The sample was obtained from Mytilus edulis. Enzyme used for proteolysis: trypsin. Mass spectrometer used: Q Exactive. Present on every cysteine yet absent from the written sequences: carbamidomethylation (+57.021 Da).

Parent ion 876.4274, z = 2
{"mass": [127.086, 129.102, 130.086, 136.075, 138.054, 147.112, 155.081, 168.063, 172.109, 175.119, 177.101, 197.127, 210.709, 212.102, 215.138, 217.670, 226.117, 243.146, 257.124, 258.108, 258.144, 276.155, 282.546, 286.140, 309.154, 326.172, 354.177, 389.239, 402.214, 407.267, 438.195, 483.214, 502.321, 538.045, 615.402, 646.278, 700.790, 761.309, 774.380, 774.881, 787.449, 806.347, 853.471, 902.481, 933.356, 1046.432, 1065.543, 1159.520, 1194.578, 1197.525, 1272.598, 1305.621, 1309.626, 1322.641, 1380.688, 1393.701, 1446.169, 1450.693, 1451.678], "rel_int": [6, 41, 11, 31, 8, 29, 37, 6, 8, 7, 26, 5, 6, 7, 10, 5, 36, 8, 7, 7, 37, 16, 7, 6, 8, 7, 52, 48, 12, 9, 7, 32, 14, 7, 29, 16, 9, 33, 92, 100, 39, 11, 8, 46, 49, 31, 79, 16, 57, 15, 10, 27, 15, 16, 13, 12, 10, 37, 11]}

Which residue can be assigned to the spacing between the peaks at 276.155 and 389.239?
Gap of 113.084 observed, consistent with residue mass 113.084 for leucine or isoleucine (L/I).

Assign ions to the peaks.
147.112 y1 | 276.155 y2 | 389.239 y3 | 502.321 y4 | 615.402 y5 | 787.449 y7 | 902.481 y8 | 1065.543 y9 | 1194.578 y10 | 1322.641 y11 | 1450.693 y13 | 774.380 y14^2 | 129.102 y1-H2O | 130.086 y1-NH3 | 258.144 y2-H2O | 1305.621 y11-NH3 | 177.101 a2 | 127.086 int PG-CO | 155.081 int PG | 226.117 int PGA | 257.124 int GAQ | 258.108 int QE | 286.140 int GDL | 354.177 int PGAQ | 646.278 int PGAQEY | 136.075 immonium Y | 774.881 y14^2 isotope

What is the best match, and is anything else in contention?
GFPGAQEYDGDLLLEK
Match probability: 0.99

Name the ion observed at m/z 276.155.
At m/z 276.155 the ion is y2, which denotes the last 2 residues (EK), charge 1+.

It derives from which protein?
glutamate dehydrogenase [NAD(P)(+)] (MEDL_31120, A0A8S3SAR2), residues 358 to 373.

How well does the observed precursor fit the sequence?
Error in ppm: -0.6 (calculated m/z 876.4280).

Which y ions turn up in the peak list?
y1, y2, y3, y4, y5, y7, y8, y9, y10, y11, y13 and y14.